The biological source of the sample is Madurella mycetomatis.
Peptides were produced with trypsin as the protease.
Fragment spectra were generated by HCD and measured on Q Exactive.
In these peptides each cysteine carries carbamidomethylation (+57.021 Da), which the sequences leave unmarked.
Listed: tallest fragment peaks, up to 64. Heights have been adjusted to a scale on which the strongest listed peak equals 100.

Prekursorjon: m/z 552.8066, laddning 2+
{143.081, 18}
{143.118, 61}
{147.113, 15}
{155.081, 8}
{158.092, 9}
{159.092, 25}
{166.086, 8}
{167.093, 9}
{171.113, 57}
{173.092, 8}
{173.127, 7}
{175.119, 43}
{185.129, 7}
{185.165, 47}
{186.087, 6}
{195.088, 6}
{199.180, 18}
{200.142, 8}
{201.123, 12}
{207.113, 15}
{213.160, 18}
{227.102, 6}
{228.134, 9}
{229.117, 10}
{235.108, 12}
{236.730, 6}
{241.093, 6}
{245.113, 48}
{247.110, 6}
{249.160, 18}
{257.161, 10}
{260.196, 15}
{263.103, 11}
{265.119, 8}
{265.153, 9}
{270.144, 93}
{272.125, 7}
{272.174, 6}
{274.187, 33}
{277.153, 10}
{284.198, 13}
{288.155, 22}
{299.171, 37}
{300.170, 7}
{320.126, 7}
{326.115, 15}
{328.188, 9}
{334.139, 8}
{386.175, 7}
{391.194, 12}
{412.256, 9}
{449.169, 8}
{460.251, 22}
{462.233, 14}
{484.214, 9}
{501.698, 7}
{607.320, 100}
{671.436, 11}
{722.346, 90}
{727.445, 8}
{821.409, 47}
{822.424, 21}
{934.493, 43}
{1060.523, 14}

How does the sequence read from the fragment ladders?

The neutral mass is 1103.599 Da for the 2+ precursor at m/z 552.8066.

From the C-terminus, the y series, with water plus one proton (19.018) as its origin:
y1 175.119: +156.101 = R
y2 274.187: +99.068 = V
y(n) 460.251: +186.064 = perhaps W, or A + D, or E + G (order unknown)
y(n) 607.320: +147.069 = F
y(n) 722.346: +115.026 = D
y(n) 821.409: +99.063 = V
y(n) 934.493: +113.084 = L/I
Step from the last y ion to MH+: 170.11 = perhaps A + V, or G + L/I (order unknown)

Series: b; read from: N-terminus; start: a proton (1.007):
b2 171.113: +170.106 = perhaps A + V, or G + L/I (order unknown)
b3 284.198: +113.085 = L/I

What the steps support is <gap 170.106>LVDF<gap 186.064>VR; they leave the rest open. Mass does not tell L from I, so L stands for either.

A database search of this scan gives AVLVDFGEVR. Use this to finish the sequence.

170.106 Da is AV, whose residues add up to 170.106.
186.064 Da is GE, whose residues add up to 186.064.
Its calculated mass is 1103.598 Da, and the precursor gives 1103.599.

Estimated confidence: 0.99
Ions assigned: 143.12 a2 | 158.09 y1-17 | 171.11 b2 | 175.12 y1 | 185.17 int VL-28 | 201.12 int EV-28 | 213.16 int VL | 229.12 int EV | 235.11 int DF-28 | 257.16 y2-17 | 263.10 int DF | 274.19 y2 | 284.20 b3 | 320.13 int DFG | 328.19 int LVD | 334.14 int FGE | 449.17 int DFGE | 460.25 y4 | 607.32 y5 | 722.35 y6 | 821.41 y7 | 934.49 y8